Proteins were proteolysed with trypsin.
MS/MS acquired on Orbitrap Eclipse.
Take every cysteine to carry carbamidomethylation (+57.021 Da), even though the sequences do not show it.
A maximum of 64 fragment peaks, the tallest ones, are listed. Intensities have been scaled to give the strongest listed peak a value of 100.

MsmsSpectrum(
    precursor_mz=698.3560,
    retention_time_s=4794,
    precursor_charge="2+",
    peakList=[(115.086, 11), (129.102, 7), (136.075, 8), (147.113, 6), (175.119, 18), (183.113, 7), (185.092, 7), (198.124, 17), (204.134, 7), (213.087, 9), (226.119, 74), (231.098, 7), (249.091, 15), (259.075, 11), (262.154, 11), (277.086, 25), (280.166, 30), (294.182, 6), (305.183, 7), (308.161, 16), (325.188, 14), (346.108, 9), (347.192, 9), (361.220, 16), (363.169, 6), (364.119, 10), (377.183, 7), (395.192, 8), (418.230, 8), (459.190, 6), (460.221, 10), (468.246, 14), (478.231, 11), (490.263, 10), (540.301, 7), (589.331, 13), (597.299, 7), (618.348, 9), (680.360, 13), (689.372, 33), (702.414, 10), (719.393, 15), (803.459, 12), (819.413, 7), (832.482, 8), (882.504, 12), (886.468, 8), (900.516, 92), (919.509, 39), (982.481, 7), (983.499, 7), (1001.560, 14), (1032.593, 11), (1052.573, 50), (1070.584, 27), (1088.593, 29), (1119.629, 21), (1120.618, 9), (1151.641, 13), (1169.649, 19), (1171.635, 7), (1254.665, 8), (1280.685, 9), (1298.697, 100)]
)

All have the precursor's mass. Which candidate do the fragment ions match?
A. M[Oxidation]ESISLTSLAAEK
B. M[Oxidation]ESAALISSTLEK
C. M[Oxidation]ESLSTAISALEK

The answer is A, M[Oxidation]ESISLTSLAAEK. Matching the b and y ions to the spectrum gives 11 for A, 5 for B and 7 for C.

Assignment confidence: very strong
Annotation:
147.113 y1
347.192 y3
418.230 y4
618.348 y6
719.393 y7
832.482 y8
919.509 y9
1032.593 y10
1119.629 y11
277.086 b2
364.119 b3
129.102 y1-H2O
213.087 b2-CH4SO
259.075 b2-H2O
346.108 b3-H2O
459.190 b4-H2O
249.091 a2